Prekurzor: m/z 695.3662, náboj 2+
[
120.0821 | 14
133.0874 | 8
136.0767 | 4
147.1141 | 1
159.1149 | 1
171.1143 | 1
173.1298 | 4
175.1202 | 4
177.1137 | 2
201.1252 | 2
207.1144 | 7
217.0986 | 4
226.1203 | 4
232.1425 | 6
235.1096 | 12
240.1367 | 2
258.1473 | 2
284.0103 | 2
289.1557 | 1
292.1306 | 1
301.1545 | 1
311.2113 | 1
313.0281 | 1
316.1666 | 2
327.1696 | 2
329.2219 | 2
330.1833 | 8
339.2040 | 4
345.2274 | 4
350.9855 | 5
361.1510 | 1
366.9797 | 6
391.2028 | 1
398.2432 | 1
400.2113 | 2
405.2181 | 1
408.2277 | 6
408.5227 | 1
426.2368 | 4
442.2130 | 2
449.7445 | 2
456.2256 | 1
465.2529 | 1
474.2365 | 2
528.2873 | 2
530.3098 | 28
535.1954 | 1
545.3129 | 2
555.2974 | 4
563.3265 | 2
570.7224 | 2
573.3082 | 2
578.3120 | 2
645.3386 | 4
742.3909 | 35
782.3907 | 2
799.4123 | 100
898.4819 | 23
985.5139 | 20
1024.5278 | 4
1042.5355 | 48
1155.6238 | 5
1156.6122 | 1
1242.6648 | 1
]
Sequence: FSIGSVGPDGQLGR [99%]
Modifications: none
Calculated monoisotopic mass: 1388.7048 Da
Precursor error: +9.4 ppm
Cleavages seen: 12 of 13
Protein: E3 ubiquitin-protein ligase TRIM32 (TRIM32, Q13049)
Position in protein: 550-563
Order taken from the database: G10-Q11
Fragment matches: 120.08 = immonium F, 171.11 = int IG, 173.13 = int SI-CO, 175.12 = y1, 201.13 = int SI, 207.11 = a2, 217.10 = b2-H2O, 232.14 = y2, 235.11 = b2, 240.14 = int SIG-H2O, 258.15 = int SIG, 301.15 = int GSVG, 330.18 = b3-H2O, 345.23 = y3, 391.20 = y8-H2O 2+, 400.21 = y8 2+, 405.22 = b4, 449.74 = y9 2+, 474.24 = b5-H2O, 530.31 = y5, 573.31 = b6-H2O, 578.31 = y12 2+, 645.34 = y6, 742.39 = y7, 782.39 = y8-NH3, 799.41 = y8, 898.48 = y9, 985.51 = y10, 1024.53 = y11-H2O, 1042.54 = y11, 1155.62 = y12, 1242.66 = y13

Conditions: The biological source of the sample is Homo sapiens. Fragmentation: HCD.